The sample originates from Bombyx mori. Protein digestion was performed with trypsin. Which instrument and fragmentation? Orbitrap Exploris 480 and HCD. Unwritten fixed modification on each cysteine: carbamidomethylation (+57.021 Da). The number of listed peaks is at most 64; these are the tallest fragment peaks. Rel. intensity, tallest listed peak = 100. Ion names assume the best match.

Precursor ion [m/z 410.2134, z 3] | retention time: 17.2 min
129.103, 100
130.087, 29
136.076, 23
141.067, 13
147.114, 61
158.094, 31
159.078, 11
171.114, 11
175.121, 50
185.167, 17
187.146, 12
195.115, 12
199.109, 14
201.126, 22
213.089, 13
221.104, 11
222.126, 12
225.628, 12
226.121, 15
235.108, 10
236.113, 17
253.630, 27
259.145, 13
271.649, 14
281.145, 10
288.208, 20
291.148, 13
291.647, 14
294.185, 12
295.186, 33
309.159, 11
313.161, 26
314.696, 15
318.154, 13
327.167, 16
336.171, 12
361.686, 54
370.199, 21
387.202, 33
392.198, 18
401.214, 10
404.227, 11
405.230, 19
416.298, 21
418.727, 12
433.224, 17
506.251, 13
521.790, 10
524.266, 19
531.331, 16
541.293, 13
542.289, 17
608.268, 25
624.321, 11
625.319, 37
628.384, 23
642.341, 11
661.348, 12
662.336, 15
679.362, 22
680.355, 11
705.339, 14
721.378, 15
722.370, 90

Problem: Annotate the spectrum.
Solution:
  175.121 y1
  158.094 y1-NH3
  628.384 y5
  416.298 y3
  288.208 y2
  531.331 y4
  314.696 y5++
  159.078 a2
  235.108 b5-H2O++
  521.790 y9++

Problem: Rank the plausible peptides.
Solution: {"ADKDGNPDKIR": 0.90}

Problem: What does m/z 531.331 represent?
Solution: The signal at m/z 531.331 corresponds to y4, namely the last 4 residues (DKIR), charge 1+.